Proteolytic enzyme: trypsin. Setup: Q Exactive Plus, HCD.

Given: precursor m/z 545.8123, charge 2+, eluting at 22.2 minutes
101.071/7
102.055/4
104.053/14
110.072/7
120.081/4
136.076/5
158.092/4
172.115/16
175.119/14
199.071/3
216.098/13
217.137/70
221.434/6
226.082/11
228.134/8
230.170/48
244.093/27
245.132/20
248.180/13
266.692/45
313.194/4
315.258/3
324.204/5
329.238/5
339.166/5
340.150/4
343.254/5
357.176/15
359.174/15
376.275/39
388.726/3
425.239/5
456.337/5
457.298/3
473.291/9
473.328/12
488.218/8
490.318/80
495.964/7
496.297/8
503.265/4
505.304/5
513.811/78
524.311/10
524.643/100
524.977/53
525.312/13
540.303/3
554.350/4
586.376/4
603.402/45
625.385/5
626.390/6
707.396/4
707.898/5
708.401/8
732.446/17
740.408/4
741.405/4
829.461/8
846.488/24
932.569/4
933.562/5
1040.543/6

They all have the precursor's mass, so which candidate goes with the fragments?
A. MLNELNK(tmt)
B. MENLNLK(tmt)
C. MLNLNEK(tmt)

A, namely MLNELNK(tmt). Matched fragment ions of the b and y series: 8 for A, 3 for B and 5 for C.

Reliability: very high, 99%
Fragment matches:
ion	m/z
y1	376.275
y2	490.318
y3	603.402
y4	732.446
y5	846.488
b2	245.132
b3	359.174
b4	488.218
y2-NH3	473.291
y3-NH3	586.376
y5-NH3	829.461
a2	217.137
int. LNE-H2O	339.166
int. LNE	357.176
immonium E	102.055
immonium M	104.053
whole tag	230.170